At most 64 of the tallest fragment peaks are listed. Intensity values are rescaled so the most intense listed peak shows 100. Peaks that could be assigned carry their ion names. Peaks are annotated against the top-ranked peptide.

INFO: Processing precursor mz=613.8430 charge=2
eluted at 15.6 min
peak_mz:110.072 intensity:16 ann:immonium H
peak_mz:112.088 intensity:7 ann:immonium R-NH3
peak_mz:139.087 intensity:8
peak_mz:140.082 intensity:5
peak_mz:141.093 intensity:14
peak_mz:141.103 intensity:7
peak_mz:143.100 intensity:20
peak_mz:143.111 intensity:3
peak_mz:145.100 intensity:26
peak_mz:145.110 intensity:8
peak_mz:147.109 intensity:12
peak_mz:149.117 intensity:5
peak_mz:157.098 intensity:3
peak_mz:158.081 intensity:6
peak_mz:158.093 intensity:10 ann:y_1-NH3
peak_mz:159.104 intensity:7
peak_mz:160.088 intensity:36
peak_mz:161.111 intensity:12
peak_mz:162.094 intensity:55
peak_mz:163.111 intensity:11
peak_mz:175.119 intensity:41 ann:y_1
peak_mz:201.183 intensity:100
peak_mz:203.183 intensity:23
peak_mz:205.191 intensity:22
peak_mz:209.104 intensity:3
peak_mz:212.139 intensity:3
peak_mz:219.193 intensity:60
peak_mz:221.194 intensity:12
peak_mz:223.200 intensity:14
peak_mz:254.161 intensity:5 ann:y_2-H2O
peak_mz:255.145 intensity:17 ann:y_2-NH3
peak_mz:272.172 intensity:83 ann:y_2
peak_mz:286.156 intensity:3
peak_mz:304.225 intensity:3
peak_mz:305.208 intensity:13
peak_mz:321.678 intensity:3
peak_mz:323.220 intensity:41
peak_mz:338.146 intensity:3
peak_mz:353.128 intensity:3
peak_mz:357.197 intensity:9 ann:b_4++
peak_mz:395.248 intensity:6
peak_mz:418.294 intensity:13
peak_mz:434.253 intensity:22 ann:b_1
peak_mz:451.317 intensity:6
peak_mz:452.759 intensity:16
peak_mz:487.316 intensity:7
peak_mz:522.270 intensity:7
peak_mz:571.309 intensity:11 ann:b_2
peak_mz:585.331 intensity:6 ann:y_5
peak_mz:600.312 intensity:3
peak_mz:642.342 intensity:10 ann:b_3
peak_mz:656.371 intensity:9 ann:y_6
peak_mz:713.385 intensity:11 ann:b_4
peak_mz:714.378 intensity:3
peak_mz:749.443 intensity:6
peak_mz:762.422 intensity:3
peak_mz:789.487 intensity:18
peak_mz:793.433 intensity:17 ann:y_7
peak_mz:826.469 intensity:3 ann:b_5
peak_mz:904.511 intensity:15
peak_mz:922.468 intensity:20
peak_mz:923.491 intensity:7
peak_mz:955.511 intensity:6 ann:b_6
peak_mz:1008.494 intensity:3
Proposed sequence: [iTRAQ8plex]-EHAALEPR
Confidence: firm, 99%
Modified residues: an iTRAQ 8-plex tag on the N-terminus
Formula: C46[13C]7H87N16[15N]O16
Bond coverage: 7 of 7
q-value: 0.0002
Protein's organism: Homo sapiens
Neutral mass: 1225.671 Da

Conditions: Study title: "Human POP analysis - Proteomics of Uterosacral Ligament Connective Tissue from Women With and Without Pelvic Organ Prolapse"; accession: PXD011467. The sample comes from Homo sapiens. Experimental condition: material: uterosacral ligament connective tissue. Digest: trypsin. The mass spectrometer used for acquisition was Q Exactive.